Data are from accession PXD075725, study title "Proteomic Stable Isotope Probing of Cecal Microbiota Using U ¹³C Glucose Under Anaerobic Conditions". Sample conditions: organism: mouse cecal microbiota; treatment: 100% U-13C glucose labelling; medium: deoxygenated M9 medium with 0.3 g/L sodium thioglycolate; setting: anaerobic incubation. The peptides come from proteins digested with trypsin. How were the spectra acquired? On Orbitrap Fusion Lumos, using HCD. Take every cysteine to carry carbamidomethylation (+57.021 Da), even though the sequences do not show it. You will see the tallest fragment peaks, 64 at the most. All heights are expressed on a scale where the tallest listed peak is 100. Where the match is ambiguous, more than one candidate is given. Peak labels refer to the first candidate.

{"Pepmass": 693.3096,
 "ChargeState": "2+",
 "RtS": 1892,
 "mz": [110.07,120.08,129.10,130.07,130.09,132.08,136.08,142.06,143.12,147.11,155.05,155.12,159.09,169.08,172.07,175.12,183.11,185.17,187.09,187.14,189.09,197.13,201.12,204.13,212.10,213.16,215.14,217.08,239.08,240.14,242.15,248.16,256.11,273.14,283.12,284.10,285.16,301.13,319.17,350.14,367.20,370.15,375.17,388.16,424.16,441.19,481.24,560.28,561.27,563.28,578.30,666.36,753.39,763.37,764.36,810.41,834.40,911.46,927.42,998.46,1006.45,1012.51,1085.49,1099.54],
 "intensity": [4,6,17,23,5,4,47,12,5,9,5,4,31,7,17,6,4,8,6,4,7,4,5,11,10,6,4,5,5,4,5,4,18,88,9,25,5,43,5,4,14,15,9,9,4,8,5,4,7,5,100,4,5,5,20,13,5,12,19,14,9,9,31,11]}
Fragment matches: y1 +K (147.11) | y2 +G (204.13) | y3 +Y (367.20) | y4 +N (481.24) | y5 +P (578.30) | y7 +AD (764.36) | y8 +Y (927.42) | y9 +A (998.46) | y10 +S (1085.49) | b2 +NW (301.13) | b3 +S (388.16) | y1-18 (129.10) | y1-17 (130.09) | y5-17 (561.27) | b2-18 (283.12) | b2-17 (284.10) | b3-18 (370.15) | b4-18 (441.19) | a2 (273.14) | internal PN (212.10) | internal YAD (350.14) | internal PNY (375.17) | imm(Y) (136.08) | imm(W) (159.09)
Sequence: NWSAYADPNYGK
ID confidence: 99%
Modifications: none
Chemical formula: C63H84N16O20
Calculated mass: 1384.6048 Da
Bond coverage: 9 of 11
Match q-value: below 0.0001
Measured neutral mass: 1384.605 Da
Looks chimeric with: GNLSTTGSFSISGR/2 at m/z 692.35, with b2 (172.07) | y1 (175.12) | b3 (285.16) | y3 (319.17) | y6 (666.36) | y7 (753.39) | y8 (810.41) | y9 (911.46) | y10 (1012.51) | y11 (1099.54)